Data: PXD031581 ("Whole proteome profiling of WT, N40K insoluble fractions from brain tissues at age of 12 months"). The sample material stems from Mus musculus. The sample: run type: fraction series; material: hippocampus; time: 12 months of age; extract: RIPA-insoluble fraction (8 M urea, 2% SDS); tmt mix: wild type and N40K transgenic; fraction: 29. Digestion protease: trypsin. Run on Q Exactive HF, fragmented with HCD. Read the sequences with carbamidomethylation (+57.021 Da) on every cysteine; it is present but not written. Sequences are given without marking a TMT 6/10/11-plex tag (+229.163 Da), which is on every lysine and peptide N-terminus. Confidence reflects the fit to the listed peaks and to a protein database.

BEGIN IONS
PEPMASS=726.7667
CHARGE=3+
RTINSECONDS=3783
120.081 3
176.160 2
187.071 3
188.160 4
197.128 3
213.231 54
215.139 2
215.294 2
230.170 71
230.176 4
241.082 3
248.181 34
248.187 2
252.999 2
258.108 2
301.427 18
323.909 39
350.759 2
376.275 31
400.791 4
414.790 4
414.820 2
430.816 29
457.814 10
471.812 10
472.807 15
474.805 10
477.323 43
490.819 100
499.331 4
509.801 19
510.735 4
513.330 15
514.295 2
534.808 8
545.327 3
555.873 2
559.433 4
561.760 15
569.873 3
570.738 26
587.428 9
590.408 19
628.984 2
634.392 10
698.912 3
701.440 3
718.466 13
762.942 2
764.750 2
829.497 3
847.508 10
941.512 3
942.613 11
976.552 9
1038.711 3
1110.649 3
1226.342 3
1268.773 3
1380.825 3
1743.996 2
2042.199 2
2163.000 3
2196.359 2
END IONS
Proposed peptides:
- KLQNM(ox)LEEQLTK | high
Molecular formula: C87[13C]12H171N20[15N]3O28S; Calculated mass: 2177.2698 Da; Matched intensity: 33%; Cleavages seen: 11 of 11; Protein: GRIP1-associated protein 1 (Gripap1, Q8VD04); Location: 759-770; Observed mass: 2177.278 Da; Stretches of unproven order: none
Explained peaks:
- tag ion, 230.170
- b2²⁺, 350.759
- y1, 376.275
- b3²⁺, 414.790
- b4²⁺, 471.812
- y2, 477.323
- b5²⁺, 545.327
- a1, 559.433
- b1, 587.428
- y3, 590.408
- y4-NH3, 701.440
- y4, 718.466
- y5-H2O, 829.497
- y5, 847.508
- b4, 942.613
- y6, 976.552